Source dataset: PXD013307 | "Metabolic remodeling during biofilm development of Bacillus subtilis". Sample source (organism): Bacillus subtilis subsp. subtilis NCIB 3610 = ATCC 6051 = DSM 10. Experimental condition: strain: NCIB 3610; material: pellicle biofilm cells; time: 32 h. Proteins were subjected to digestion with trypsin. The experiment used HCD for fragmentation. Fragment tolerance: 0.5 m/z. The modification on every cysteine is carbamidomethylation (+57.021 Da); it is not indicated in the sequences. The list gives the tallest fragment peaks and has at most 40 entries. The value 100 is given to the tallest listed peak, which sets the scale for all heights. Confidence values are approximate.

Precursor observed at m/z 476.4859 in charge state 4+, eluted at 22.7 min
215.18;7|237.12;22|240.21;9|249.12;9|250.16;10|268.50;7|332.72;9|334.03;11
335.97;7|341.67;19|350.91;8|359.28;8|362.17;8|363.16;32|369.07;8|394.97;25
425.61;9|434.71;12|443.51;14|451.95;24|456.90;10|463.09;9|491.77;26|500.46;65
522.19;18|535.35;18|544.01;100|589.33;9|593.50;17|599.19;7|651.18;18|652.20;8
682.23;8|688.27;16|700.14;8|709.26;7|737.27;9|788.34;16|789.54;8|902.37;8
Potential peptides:
  EKEETTVSPNHEYALR (high, 99%)
Monoisotopic mass: 1901.9119 Da
Precursor mass error: +1.4 ppm
Backbone bonds with an ion: 8 of 15
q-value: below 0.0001
Species: Bacillus subtilis
Precursor neutral mass: 1901.914 Da
Ions assigned: 334.03: y8^3, 359.28: y3, 363.16: y9^3, 369.07: b3-H2O, 500.46: y8^2, 522.19: y4, 544.01: y9^2, 593.50: y10^2, 599.19: b5-H2O, 651.18: y5, 652.20: y5 13C, 682.23: b12-H2O^2, 700.14: b6-H2O, 788.34: y6, 902.37: y7